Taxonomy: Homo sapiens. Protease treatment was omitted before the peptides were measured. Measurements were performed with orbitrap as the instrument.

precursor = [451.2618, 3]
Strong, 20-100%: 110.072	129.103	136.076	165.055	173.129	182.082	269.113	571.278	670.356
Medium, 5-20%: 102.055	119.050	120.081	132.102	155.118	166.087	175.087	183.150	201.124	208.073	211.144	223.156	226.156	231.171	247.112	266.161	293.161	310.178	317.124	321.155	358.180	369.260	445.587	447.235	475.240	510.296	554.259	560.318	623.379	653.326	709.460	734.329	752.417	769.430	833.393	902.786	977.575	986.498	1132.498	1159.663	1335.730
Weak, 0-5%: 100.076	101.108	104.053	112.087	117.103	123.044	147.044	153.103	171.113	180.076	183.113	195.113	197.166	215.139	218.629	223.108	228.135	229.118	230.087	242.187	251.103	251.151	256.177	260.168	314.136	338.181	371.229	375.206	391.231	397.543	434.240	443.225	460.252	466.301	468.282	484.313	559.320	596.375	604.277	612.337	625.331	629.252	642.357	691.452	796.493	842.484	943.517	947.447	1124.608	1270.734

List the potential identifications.
* KVM(+15.99)PKELKLSY (secure, 99%)

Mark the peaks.
| m/z | ion |
|---|---|
| 101.108 | a1+ |
| 102.055 | Imm-E |
| 104.053 | Imm-M |
| 136.076 | Imm-Y |
| 182.082 | y1+ |
| 211.144 | b2-NH3+ |
| 251.103 | y2-H2O+ |
| 269.113 | y2+ |
| 358.180 | b3-NH3+ |
| 371.229 | internal KEL |
| 375.206 | b3+ |
| 445.587 | prec-NH3+++ |
| 468.282 | internal PKEL |
| 484.313 | internal ELKL |
| 510.296 | y4+ |
| 596.375 | internal PKELK |
| 612.337 | y10++ |
| 623.379 | y5+ |
| 709.460 | internal PKELKL |
| 752.417 | y6+ |
| 842.484 | b7+ |
| 977.575 | y8+ |
| 1124.608 | y9+ |

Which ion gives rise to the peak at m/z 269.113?
What appears at m/z 269.113 is y2+, namely the last 2 residues (SY), charge 1+.

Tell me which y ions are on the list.
y1, y2, y4, y5, y6, y8, y9 and y10.

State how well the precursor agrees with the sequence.
The mass error is +4.0 ppm, as the calculated m/z is 451.2600.